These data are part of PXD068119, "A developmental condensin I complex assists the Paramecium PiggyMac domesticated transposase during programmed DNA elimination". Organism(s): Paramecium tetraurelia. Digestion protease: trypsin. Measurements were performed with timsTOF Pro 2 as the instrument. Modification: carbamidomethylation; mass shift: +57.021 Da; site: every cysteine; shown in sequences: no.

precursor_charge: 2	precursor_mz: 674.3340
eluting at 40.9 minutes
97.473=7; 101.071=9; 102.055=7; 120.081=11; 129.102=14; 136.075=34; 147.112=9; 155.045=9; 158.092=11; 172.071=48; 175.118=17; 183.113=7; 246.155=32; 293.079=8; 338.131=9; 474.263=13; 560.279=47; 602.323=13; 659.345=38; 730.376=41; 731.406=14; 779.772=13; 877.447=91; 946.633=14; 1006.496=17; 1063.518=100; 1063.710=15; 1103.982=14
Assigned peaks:
101.071 immonium Q
102.055 immonium E
120.081 immonium F
155.045 b2-17
158.092 y1-17
172.071 b2
175.118 y1
246.155 y2
474.263 y4
602.323 y5
730.376 y6
877.447 y7
1006.496 y8
1063.518 y9
Best candidate: GNLGEFQQEVAR [0.99]
Precursor mass error: -3.3 ppm
Intensity explained: 63%
Order not fixed by the main ion series: G1-N2, E9-V10